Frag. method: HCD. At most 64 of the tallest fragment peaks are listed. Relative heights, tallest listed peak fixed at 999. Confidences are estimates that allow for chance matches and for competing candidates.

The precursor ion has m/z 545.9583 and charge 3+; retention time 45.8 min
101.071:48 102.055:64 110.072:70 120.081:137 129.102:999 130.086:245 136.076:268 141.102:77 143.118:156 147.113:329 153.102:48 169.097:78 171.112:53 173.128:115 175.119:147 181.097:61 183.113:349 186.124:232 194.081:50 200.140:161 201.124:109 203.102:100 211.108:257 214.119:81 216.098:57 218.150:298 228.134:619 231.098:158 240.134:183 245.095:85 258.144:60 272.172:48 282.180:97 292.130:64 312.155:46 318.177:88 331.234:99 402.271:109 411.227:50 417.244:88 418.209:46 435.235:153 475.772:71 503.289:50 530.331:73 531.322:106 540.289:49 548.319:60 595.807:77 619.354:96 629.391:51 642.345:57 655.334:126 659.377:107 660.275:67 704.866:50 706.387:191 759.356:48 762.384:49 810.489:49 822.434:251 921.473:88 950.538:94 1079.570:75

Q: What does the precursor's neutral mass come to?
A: Take the m/z, subtract 1.00728, multiply what remains by 3, and you get 1634.853 Da.

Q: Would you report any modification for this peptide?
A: No, there is none to report.

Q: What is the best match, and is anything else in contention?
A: LNVTEEKYQEALAK
Certainty: very high

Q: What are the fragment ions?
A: 101.071 immonium Q; 102.055 immonium E; 129.102 y1-H2O; 130.086 y1-NH3; 136.076 immonium Y; 147.113 y1; 186.124 NV-CO internal; 200.140 a2; 201.124 y2-NH3; 203.102 TE-CO internal; 211.108 b2-NH3; 214.119 NV internal; 218.150 y2; 228.134 b2; 231.098 TE internal; 240.134 EK-H2O internal; 258.144 EK internal; 292.130 YQ internal; 331.234 y3; 402.271 y4; 411.227 b4-NH3; 475.772 y8^2; 540.289 y9^2; 595.807 y10-H2O^2; 642.345 y6-NH3; 655.334 y11^2; 659.377 y6; 704.866 y12^2; 822.434 y7; 950.538 y8; 1079.570 y9

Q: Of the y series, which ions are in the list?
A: y1, y2, y3, y4, y6, y7, y8, y9, y11 and y12.

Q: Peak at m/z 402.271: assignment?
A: The ion observed at m/z 402.271 is y4. It represents the last 4 residues (ALAK), charge 1+.